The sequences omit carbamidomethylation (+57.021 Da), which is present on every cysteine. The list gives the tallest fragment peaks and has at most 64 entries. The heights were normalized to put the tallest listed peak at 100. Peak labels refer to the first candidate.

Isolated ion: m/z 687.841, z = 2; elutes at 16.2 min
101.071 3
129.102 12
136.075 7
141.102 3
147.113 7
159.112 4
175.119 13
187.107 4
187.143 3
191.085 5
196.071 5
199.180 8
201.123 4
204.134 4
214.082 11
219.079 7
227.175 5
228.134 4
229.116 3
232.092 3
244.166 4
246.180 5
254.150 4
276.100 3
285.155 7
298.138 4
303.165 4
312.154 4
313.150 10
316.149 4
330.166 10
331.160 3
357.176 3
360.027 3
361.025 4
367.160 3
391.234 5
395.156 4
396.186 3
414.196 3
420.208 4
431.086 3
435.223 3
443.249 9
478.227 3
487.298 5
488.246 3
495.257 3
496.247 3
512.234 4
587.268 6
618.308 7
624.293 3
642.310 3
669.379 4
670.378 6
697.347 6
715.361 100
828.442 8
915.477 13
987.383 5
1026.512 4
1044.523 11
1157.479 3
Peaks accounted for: y1 +K (147.113), y2 +G (204.134), y4 +SE (420.208), y6 +PT (618.308), y7 +P (715.361), y8 +L (828.442), y9 +S (915.477), y10 +E (1044.523), b3 +GSS (232.092), b4 +V (331.160), y1-H2O (129.102), y2-NH3 (187.107), y3-NH3 (316.149), y7-H2O (697.347), y10-H2O (1026.512), b3-H2O (214.082), b4-H2O (313.150), b7-H2O (642.310), a4 (303.165), int. SL (201.123), int. VE (229.116), int. ESL-H2O (312.154), int. ESL (330.166), int. PPTSE (512.234)
Peptide: GSSVESLPPTSEGK, confident, 99%
Elemental formula: C57H95N15O24 | Monoisotopic mass: 1373.6674 Da | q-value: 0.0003 | Protein: Mitogen-activated protein kinase kinase kinase 7 (MAP3K7, O43318) | Species: Homo sapiens | Precursor neutral mass: 1373.667 Da | Order not shown by the fragments: G1-S3, P9-T10, S11-E12

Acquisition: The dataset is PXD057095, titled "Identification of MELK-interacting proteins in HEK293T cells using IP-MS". The analysed material came from Homo sapiens. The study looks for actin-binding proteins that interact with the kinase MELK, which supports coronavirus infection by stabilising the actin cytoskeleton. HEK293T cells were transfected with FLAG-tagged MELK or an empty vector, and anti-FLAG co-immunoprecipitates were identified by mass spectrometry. Experimental condition: strain: HEK293T; material: cell lysate; extract: anti-FLAG immunoprecipitate, 3×FLAG peptide eluate; time: 48 h after transfection. The proteins were cleaved with trypsin. Instrument: Q Exactive HF; fragmentation: HCD.